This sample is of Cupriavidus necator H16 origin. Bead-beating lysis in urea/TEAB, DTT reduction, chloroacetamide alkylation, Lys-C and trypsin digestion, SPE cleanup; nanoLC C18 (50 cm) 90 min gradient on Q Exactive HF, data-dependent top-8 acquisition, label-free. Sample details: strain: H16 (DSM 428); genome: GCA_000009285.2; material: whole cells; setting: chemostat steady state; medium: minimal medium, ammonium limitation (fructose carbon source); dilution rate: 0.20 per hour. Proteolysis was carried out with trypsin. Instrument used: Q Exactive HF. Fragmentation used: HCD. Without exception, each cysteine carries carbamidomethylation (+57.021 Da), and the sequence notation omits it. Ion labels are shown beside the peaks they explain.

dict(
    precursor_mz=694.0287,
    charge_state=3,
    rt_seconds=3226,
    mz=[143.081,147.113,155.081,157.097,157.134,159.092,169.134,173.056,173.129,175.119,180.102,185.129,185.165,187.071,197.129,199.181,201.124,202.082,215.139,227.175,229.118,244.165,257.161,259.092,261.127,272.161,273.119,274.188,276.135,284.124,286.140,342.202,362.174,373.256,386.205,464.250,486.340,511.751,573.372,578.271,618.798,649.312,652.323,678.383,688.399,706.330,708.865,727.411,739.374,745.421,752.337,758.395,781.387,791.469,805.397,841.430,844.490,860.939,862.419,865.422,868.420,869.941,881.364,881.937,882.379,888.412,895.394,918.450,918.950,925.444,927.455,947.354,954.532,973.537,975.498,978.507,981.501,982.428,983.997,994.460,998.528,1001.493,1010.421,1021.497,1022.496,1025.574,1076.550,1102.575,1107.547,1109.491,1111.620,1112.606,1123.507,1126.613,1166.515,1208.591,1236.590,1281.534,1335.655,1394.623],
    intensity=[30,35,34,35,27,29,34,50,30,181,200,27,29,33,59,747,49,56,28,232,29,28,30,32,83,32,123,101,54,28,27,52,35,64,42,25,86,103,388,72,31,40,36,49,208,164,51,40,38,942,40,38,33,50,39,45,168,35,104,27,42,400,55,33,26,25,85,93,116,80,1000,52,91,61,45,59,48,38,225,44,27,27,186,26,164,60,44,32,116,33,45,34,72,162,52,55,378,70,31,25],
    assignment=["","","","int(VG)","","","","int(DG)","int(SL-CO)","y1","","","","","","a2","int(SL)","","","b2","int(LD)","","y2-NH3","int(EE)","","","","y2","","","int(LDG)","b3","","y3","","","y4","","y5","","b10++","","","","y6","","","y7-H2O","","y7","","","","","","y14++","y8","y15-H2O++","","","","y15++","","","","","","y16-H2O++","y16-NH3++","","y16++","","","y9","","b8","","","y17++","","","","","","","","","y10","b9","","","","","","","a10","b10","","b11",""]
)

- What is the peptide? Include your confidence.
  LLDGFRFEEEVGN(deam)SLVVR (almost certain)

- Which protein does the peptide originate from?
  Aldehyde dehydrogenase family protein (H16_A1919, Q0KAF1), residues 117 to 134.

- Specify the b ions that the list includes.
  b2, b3, b8, b9, b10 and b11.